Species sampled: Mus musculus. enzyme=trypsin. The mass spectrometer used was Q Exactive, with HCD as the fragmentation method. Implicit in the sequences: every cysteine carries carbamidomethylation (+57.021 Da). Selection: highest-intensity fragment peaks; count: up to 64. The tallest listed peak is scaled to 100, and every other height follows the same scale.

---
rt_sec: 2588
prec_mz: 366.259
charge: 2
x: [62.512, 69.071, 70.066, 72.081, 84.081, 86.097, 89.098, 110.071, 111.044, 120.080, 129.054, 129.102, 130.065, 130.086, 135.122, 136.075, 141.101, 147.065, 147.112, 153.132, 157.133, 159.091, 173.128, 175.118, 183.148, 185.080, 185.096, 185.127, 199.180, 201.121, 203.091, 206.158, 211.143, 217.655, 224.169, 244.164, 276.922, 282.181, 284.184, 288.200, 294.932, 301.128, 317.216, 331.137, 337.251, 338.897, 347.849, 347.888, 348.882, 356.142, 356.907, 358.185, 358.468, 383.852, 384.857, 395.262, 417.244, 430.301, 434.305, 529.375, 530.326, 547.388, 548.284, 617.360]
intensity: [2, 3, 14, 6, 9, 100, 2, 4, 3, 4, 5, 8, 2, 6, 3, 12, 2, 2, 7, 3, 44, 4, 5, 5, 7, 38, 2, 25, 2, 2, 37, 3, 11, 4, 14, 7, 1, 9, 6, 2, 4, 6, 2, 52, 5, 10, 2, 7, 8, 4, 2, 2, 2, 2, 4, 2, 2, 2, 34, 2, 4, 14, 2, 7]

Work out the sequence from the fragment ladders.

Precursor record: m/z 366.259 | charge 2+ | neutral mass 730.503 Da.

Start at 19.018 (water plus a proton) and follow the y series from the C-terminus:
y1 153.132: +134.114 = K(+6.02)
y2 224.169: +71.037 = A
y3 337.251: +113.082 = L/I
y4 434.305: +97.054 = P
y5 547.388: +113.083 = L/I
How far from the last y ion to MH+? 184.12 = a mass that would fit A + L/I

Stepping through the b ions from the N-terminus, beginning from a proton (1.007):
b2 185.127: +184.120 = a mass that would fit A + L/I
b4 395.262: +210.135 = a mass that would fit L/I + P
Between the last b ion and the whole peptide (MH+ - H2O): 318.24 = a stretch that the mass alone does not identify

The steps fix <gap 184.120>LPLAK[Label:13C(6)], where a mass stands for residues that they leave open. Mass does not tell L from I, so L stands for either.

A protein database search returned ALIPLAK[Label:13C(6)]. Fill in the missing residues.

The gap of 184.120 is AL, calculated 184.121.
The peptide's calculated mass is 730.505 Da.

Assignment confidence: 98%
Marked peaks:
- y1, 153.13
- y2, 224.17
- y3, 337.25
- y4, 434.31
- y4^2, 217.66
- y5, 547.39
- b2, 185.13
- b4, 395.26
- y1-18, 135.12
- y2-18, 206.16
- a2, 157.13
- internal-IP-28, 183.15
- internal-IP, 211.14
- internal-PLA, 282.18
- imm P, 70.07
- imm L/I, 86.10